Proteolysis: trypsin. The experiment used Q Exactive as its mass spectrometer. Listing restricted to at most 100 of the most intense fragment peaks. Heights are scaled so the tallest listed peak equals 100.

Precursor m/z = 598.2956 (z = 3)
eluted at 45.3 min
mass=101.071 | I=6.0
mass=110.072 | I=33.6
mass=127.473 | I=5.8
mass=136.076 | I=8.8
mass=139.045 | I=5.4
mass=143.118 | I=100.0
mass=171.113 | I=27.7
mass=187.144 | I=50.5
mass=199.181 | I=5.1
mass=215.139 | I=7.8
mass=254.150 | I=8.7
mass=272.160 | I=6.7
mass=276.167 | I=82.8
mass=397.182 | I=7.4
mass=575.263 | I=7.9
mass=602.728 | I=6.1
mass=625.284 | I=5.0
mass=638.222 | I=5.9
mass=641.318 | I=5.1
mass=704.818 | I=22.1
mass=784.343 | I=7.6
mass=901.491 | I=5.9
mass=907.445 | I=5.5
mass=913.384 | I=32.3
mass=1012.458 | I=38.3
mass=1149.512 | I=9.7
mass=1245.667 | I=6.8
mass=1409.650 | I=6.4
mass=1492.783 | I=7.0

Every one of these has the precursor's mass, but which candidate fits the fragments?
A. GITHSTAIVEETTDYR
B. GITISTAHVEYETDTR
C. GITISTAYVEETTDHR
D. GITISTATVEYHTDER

B

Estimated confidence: 99%
Ions assigned: 143.12 (a2), 276.17 (y2), 187.14 (IT-28 internal), 1012.46 (y8), 110.07 (H immonium), 913.38 (y7), 171.11 (b2), 704.82 (y12^2), 1149.51 (y9), 136.08 (Y immonium), 254.15 (b3-18), 575.26 (y9^2), 215.14 (IT internal), 784.34 (y6), 397.18 (STAH internal), 272.16 (b3)